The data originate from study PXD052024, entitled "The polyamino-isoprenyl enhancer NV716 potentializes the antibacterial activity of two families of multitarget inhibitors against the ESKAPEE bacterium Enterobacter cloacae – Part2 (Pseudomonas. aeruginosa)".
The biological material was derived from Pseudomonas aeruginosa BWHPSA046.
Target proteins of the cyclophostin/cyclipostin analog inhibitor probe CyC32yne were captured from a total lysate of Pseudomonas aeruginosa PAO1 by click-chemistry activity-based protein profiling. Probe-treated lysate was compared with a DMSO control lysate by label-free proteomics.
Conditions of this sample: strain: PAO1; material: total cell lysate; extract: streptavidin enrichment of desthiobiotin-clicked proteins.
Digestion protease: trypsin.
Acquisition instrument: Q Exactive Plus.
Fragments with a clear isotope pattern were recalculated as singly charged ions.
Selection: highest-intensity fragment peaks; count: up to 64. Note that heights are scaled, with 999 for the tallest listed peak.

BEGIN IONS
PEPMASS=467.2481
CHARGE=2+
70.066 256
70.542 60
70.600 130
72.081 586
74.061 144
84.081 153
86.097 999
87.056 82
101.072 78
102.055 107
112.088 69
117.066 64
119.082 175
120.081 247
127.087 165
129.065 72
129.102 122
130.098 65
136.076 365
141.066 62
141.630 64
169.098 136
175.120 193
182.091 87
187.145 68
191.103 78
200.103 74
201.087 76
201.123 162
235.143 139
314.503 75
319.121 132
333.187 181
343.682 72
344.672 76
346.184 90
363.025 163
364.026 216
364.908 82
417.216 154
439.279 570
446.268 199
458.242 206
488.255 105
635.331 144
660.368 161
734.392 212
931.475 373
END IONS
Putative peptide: QAVFAAGGGR
Est. probability: 0.99
Calculated monoisotopic mass: 932.4828 Da | Precursor error: -1.2 ppm | Matched intensity: 27% | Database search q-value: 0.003 | Residues the ladder does not order: Q1-A2
Assignments: 72.081 is immonium V, 101.072 is a1, 112.088 is immonium R-NH3, 120.081 is immonium F, 175.120 is y1, 182.091 is b2-H2O, 200.103 is b2, 346.184 is y4, 417.216 is y5, 458.242 is precursor-H2O(2+), 488.255 is y6, 635.331 is y7, 734.392 is y8